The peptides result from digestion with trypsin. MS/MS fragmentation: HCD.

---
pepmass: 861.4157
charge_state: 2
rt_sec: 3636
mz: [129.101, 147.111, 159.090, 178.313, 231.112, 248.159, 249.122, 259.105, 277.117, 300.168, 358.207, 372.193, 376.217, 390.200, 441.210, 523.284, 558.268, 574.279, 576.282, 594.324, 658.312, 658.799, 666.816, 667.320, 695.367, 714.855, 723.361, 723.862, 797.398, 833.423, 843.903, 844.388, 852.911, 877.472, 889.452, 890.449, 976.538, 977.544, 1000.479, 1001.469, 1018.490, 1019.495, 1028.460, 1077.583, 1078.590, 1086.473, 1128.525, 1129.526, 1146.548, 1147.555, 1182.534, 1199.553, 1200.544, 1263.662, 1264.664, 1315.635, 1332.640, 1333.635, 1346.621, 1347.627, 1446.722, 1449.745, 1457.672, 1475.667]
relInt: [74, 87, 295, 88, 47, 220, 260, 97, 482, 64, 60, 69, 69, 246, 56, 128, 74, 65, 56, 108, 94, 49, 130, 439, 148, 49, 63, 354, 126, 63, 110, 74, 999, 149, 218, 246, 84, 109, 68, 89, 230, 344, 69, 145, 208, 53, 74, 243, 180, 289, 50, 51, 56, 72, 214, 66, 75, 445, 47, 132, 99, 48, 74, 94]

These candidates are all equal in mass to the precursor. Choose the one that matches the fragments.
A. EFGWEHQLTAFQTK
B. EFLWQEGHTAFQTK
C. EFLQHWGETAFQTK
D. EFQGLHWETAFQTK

Candidate B: EFLWQEGHTAFQTK. Matched b and y ion counts: 11 for A, 18 for B, 14 for C and 13 for D.

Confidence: 99%
Labelled peaks:
  852.91 parent-NH3(2+)
  277.12 b2
  159.09 W immonium
  249.12 a2
  890.45 y8 iso1
  390.20 b3
  1129.53 y10-NH3
  1018.49 y9
  248.16 y2
  889.45 y8
  1146.55 y10
  695.37 y6
  666.82 y11(2+)
  523.28 y4
  594.32 y5
  259.11 b2-H2O
  658.31 y11-NH3(2+)
  1001.47 y9-NH3
  147.11 y1
  1332.64 y11
  1128.53 b9
  129.10 y1-H2O
  558.27 b4-H2O
  1457.67 b12-NH3
  372.19 b3-H2O
  376.22 y3
  1000.48 y9-H2O
  300.17 LW internal
  723.36 y12(2+)
  358.21 y3-H2O
  576.28 b4
  1199.55 b10
  1182.53 b10-NH3
  714.86 y12-NH3(2+)
  1346.62 b11